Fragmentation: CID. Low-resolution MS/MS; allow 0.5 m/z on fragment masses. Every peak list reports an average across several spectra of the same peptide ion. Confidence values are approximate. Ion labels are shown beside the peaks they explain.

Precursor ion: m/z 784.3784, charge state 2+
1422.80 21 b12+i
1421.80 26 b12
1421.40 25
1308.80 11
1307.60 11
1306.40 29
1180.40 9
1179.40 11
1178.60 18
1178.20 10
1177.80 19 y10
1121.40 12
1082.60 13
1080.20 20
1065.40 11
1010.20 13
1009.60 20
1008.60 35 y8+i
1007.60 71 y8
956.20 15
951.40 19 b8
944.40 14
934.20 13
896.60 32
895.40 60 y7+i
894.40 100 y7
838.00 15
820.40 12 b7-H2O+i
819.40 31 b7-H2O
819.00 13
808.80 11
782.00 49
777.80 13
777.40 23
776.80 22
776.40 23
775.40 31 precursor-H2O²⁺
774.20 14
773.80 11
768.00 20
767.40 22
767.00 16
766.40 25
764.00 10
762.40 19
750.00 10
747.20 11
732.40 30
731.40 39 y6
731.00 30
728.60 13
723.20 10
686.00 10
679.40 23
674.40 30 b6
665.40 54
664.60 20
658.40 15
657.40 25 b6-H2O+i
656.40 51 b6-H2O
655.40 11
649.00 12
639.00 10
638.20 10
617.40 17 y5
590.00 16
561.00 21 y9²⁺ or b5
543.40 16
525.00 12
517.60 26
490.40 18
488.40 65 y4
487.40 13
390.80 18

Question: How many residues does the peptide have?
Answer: It has 13 residues.

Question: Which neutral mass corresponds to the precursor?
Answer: Multiplying (m/z − 1.00728) by 2 gives a neutral mass of 1566.742 Da.

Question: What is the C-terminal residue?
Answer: The residue is lysine (K).

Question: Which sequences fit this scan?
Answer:
1. TC[Carbamidomethyl]EGLLYNEPLMK 0.99

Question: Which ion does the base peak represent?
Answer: m/z 894.40: y7, the last 7 residues (YNEPLMK), charge 1+.

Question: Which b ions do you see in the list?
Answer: b6, b8 and b12.

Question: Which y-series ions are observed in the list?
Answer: y4, y5, y6, y7, y8 and y10.